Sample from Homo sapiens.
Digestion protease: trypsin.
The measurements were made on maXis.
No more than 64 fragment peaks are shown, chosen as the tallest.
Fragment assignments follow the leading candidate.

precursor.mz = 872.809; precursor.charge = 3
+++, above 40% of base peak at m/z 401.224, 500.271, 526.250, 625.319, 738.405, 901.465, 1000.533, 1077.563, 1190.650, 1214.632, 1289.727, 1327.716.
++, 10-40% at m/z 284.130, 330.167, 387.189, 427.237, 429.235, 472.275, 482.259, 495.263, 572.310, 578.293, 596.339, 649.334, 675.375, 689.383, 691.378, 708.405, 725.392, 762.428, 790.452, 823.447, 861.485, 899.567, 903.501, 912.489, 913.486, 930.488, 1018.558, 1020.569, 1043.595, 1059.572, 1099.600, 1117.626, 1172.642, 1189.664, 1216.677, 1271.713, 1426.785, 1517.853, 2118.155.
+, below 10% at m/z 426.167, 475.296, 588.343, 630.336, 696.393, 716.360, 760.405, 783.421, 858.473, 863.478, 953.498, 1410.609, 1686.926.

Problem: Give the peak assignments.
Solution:
526.250: y4
625.319: y5
738.405: y6
901.465: y7
1000.533: y8
1099.600: y9
1214.632: y10
1327.716: y11
1426.785: y12
1686.926: y14
330.167: b3
429.235: b4
500.271: b5
696.393: b7
783.421: b8
930.488: b9
1077.563: b10
1190.650: b11
1289.727: b12
482.259: b5-18
912.489: b9-18
1172.642: b11-18
1271.713: b12-18
472.275: a5
387.189: TDVA internal
495.263: SFFL internal
691.378: PVSFFL internal
913.486: b9-18+i

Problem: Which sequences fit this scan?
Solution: LTDVAPVSFFLVLDVVYLVYESK (secure, 99%)

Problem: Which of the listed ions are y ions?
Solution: y4, y5, y6, y7, y8, y9, y10, y11, y12 and y14.